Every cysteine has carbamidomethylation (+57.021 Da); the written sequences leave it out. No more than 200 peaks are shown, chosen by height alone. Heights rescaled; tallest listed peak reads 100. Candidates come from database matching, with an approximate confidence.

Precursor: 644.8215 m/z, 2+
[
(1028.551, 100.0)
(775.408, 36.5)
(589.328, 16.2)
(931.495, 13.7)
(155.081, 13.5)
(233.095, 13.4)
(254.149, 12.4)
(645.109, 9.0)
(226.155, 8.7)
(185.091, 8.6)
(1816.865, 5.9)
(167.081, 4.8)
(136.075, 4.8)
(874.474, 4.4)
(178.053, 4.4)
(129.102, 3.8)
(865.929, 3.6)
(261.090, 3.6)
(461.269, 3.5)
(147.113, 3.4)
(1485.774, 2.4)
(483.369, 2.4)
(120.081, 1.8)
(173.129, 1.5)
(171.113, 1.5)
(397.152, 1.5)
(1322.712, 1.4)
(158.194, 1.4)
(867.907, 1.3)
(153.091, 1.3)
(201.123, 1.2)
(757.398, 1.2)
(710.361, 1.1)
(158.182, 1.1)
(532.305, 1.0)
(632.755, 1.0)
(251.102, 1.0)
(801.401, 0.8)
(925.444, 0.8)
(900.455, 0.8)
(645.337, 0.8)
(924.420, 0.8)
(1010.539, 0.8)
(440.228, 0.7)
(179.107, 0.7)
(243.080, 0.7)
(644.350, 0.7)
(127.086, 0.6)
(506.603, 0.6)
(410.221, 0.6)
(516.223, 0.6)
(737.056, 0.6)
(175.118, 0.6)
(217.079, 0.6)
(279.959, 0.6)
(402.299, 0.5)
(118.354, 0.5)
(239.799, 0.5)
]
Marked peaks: y1 +K 147.113, y5 461.269, y6 +A 532.305, y7 +G 589.328, y8 +W 775.408, y9 +V 874.474, y10 +G 931.495, y11 +P 1028.551, b2 +EM 261.090, y1-H2O 129.102, y8-H2O 757.398, y11-H2O 1010.539, b2-H2O 243.080, b4-H2O 397.152, a2 233.095, int PG-CO 127.086, int PG 155.081, int SL-CO 173.129, int SL 201.123, int PGV 254.149, int PGVW 440.228
Hits:
1. EMPGVWGAGGSLK, probability 0.99
PTMs: none; Monoisotopic mass: 1287.6282 Da; Mass error: +0.2 ppm; Share of listed intensity explained: 75%; Bonds covered: 8 of 12; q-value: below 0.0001; Protein: Cip1-interacting zinc finger protein (CIZ1, Q9ULV3); Residues: 537-549; Species: Homo sapiens

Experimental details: Species: Homo sapiens. Protein digestion was performed with trypsin. The experiment used Q Exactive as its mass spectrometer. Fragment peaks have been charge-reduced to 1+ wherever their charge could be determined.